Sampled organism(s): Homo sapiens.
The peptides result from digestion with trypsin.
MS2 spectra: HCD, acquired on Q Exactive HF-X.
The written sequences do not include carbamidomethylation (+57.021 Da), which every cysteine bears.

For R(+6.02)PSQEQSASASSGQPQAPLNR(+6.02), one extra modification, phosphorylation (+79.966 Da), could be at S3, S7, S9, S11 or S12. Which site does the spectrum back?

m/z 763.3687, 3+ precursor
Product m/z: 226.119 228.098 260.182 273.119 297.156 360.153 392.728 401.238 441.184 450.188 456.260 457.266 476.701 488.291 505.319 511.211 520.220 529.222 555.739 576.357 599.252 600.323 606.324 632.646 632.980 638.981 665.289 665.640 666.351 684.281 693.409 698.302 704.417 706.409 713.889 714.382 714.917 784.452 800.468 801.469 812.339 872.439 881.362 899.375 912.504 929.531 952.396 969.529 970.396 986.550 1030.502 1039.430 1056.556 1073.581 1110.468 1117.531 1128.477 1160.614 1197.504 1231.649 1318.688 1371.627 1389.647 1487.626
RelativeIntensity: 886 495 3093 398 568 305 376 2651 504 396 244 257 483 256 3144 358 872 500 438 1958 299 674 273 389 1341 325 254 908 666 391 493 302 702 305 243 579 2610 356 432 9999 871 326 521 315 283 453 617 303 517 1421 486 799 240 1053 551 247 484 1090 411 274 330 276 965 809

S3 is the site: R(+6.02)PS(+79.97)QEQSASASSGQPQAPLNR(+6.02). S3 fits b5 at 684.281 and b6 at 812.339; the alternative, S7, fails to. S3 fits b7²⁺ at 450.188, b5 at 684.281 and b6 at 812.339; the alternative, S9, fails to. Placement on S3 fits b9²⁺ at 529.222, b6 at 812.339 and y11 at 1160.614; placement on S11 does not.

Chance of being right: 99%
Identified fragments: internal QP 226.119, b2 260.182, internal SGQ 273.119, internal PQA 297.156, internal SSGQ 360.153, y7-NH3²⁺ 392.728, y7²⁺ 401.238, b7-H2O²⁺ 441.184, b7²⁺ 450.188, b4-H3PO4 457.266, b8-H2O²⁺ 476.701, y4-NH3 488.291, y4 505.319, b9-H2O²⁺ 520.220, b9²⁺ 529.222, b10-H2O²⁺ 555.739, y5 576.357, b11-H2O²⁺ 599.252, b5 684.281, y6 704.417, y7 801.469, b6 812.339, b8-H3PO4 872.439, b7-H2O 881.362, b7 899.375, y8-NH3 912.504, y8 929.531, b8-H2O 952.396, y9-NH3 969.529, y9 986.550, b10-H3PO4 1030.502, b9-H2O 1039.430, y10-NH3 1056.556, y10 1073.581, b10-H2O 1110.468, b11-H3PO4 1117.531, b10 1128.477, y11 1160.614, b11-H2O 1197.504, y12 1231.649, y13 1318.688, b14-H3PO4 1389.647, b14 1487.626